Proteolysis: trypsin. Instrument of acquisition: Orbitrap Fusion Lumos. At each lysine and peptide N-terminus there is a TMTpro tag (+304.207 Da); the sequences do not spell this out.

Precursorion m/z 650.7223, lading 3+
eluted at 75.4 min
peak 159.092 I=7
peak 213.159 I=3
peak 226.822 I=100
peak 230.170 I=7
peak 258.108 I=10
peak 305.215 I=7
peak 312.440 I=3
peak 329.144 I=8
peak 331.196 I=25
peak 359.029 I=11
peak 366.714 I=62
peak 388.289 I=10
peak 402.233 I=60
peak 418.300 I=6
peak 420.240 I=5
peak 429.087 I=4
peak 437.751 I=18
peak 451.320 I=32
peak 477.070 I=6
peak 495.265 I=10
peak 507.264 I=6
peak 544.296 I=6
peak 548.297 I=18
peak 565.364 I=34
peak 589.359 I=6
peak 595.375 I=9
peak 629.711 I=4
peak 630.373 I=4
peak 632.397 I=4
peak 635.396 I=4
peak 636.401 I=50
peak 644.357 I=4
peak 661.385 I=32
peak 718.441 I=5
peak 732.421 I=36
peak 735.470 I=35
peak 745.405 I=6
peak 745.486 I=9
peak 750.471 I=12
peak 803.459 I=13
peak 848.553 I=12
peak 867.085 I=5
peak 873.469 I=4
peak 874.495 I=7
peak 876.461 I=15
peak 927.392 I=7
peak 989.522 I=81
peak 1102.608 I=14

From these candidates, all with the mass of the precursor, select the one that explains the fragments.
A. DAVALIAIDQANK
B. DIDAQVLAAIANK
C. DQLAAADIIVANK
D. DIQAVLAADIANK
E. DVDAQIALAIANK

DQLAAADIIVANK (C). The b and y ions that match come to 5 for A, 4 for B, 13 for C, 6 for D and 4 for E.

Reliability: 0.99
Fragment ions: 989.522 = b7; 636.401 = y3; 732.421 = b4; 735.470 = y4; 565.364 = y2; 451.320 = y1; 661.385 = b3; 548.297 = b2; 1102.608 = b8; 803.459 = b5; 848.553 = y5; 258.108 = internal AAD; 329.144 = internal AAAD; 874.495 = b6; 305.215 = cleaved tag; 420.240 = b1; 718.441 = y4-NH3; 644.357 = b3-NH3; 213.159 = internal IV